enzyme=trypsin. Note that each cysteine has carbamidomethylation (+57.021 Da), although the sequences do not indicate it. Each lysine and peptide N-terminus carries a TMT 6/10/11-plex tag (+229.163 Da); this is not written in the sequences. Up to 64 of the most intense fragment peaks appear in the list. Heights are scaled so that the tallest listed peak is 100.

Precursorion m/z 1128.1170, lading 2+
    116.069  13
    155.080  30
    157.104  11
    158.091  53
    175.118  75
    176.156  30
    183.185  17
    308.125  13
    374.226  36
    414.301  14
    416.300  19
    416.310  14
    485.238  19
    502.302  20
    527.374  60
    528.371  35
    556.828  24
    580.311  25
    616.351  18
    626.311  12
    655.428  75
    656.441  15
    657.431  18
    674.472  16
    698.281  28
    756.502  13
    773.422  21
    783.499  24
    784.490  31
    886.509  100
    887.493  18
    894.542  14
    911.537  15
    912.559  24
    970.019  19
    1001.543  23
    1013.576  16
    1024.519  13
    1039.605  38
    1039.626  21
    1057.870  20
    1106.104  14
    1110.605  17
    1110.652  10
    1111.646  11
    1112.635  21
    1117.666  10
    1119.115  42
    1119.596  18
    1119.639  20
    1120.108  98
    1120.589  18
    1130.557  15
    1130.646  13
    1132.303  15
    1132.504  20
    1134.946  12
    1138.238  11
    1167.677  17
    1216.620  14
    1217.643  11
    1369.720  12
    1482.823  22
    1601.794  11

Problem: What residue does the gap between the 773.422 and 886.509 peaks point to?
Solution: Gap of 113.087 observed, consistent with residue mass 113.084 for leucine or isoleucine (L/I).

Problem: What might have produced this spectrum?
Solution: ALLQQQQAGSDLGTLQGAAR
Match confidence: very high

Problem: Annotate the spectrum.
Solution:
- 175.118: y1+
- 773.422: y8+
- 886.509: y9+
- 1001.543: y10+
- 1216.620: y13+
- 527.374: b3+
- 655.428: b4+
- 783.499: b5+
- 911.537: b6+
- 1039.605: b7+
- 1110.652: b8+
- 1167.677: b9+
- 1369.720: b11+
- 1482.823: b12+
- 158.091: y1-NH3+
- 485.238: y5-NH3+
- 894.542: b6-NH3+
- 1119.115: p-H2O++
- 1119.596: p-NH3++
- 1111.646: b8+ M+1

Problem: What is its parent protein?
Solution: Uncharacterized protein (HaLaN_25044, A0A6A0A242, Haematococcus lacustris), residues 105 to 124 (shared; other genes: 1).

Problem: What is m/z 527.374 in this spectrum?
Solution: The ion at m/z 527.374 is b3+, corresponding to the first 3 residues (ALL), charge 1+.